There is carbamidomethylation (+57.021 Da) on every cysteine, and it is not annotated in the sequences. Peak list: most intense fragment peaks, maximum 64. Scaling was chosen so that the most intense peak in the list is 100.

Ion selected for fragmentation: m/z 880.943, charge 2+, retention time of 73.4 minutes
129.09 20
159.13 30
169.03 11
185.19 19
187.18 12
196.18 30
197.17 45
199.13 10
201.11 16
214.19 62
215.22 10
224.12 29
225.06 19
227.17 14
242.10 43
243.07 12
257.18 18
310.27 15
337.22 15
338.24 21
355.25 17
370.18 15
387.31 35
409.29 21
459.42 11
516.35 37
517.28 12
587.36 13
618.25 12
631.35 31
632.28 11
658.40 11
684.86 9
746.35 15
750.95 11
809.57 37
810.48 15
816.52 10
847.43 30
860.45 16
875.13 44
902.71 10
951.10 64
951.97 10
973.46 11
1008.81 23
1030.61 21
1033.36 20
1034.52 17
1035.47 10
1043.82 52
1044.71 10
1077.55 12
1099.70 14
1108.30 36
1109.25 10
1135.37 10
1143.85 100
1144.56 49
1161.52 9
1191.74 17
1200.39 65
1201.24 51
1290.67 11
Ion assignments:
* 459.42 = y4+
* 587.36 = y6+ +GA
* 658.40 = y7+ +A
* 860.45 = y9+ +MA
* 973.46 = y10+ +L
* 1030.61 = y11+ +G
* 1161.52 = y12+ +M
* 1290.67 = y13+ +E
* 129.09 = b2+ +GA
* 257.18 = b3+ +Q
* 370.18 = b4+ +L
Putative peptide: GAQLTEMGLMAAGAGQVR, probability 0.90
Formula: C72H125N23O24S2
Share of listed intensity explained: 11%
Bonds covered: 11 of 17
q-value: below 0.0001
Species: Mycolicibacterium smegmatis
Observed mass: 1759.871 Da
Order taken from the database: G1-A2, M10-A11, G13-A14, G15-R18

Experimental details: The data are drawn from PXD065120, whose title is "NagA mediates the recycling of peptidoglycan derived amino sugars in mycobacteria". Source species: Mycolicibacterium smegmatis. The digesting enzyme was trypsin. These spectra were measured on Orbitrap Fusion. Fragments were measured at unit resolution, so match them within 0.5 m/z.